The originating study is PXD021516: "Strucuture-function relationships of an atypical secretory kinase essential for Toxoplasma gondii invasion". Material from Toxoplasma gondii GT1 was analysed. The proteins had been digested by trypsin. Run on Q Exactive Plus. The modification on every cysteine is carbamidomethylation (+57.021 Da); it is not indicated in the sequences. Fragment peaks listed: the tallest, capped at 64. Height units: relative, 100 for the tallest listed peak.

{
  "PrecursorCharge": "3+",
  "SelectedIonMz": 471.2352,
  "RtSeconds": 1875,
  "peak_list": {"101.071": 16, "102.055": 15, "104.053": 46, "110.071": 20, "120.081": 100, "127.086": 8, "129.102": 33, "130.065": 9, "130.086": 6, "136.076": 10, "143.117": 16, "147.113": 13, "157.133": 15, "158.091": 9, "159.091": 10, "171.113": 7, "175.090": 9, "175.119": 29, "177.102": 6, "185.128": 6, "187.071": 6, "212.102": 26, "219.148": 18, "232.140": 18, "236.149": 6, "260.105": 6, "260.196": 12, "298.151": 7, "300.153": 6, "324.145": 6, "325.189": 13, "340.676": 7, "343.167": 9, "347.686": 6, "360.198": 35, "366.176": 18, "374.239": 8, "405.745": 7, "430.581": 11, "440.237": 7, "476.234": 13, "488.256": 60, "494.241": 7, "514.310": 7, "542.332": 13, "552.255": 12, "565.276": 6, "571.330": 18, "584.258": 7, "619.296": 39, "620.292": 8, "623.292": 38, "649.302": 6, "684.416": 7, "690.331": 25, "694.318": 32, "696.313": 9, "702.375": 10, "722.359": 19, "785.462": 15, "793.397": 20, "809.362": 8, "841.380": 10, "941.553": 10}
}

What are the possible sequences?
VEHWAVAMQQGR (99%)

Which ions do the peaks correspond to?
101.071 (imm Q), 102.055 (imm E), 104.053 (imm M), 110.071 (imm H), 143.117 (internal-AV-CO), 158.091 (y1-NH3), 159.091 (imm W), 171.113 (internal-AV), 175.119 (y1), 232.140 (y2), 260.105 (internal-MQ), 324.145 (internal-HW), 360.198 (y3), 366.176 (b3), 488.256 (y4), 552.255 (b4), 619.296 (y5), 623.292 (b5), 690.331 (y6), 722.359 (b6), 793.397 (b7)

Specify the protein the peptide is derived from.
Pyridine nucleotide-disulfide oxidoreductase domain-containing protein (TGGT1_207620, S7VY56), residues 534 to 545.

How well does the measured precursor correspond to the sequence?
Theory gives m/z 471.2348; the error is then +0.8 ppm.

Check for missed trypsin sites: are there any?
The peptide contains none.